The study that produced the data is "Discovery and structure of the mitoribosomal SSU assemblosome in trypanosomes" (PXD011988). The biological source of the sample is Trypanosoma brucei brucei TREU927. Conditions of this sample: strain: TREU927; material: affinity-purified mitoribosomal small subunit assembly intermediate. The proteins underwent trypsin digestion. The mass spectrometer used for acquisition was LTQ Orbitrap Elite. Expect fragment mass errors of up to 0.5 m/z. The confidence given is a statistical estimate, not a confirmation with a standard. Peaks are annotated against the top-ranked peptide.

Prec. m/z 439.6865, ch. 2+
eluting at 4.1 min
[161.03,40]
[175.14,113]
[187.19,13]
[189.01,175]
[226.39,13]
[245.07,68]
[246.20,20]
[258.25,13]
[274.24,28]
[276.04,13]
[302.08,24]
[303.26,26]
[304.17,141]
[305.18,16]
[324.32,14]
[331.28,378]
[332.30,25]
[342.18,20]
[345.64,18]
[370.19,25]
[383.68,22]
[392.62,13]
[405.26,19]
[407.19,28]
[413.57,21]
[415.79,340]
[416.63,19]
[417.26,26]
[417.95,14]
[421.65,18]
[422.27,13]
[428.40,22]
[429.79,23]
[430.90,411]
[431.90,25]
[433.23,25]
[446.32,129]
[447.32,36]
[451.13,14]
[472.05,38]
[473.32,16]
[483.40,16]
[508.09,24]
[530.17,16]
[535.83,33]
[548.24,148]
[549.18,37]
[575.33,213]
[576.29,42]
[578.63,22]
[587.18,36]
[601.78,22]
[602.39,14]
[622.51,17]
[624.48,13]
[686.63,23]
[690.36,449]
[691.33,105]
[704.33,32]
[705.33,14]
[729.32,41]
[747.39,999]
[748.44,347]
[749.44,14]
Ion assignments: 175.14: y1, 189.01: b2, 274.24: y2, 304.17: b3, 331.28: y3, 430.90: prec-H2O++, 433.23: b4, 446.32: y4, 447.32: y4 M+1, 548.24: b5, 549.18: b5 M+1, 575.33: y5, 576.29: y5 M+1, 587.18: b6-H2O, 690.36: y6, 691.33: y6 M+1, 704.33: b7, 705.33: b7 M+1, 729.32: y7-H2O, 747.39: y7, 748.44: y7 M+1
Best hit: MGDEDGVR, probability 0.99
Modifications: none; Formula: C33H55N11O15S; Precursor mass error: -1.7 ppm; Bond coverage: 7 of 7; Species: Trypanosoma brucei; Neutral mass: 877.358 Da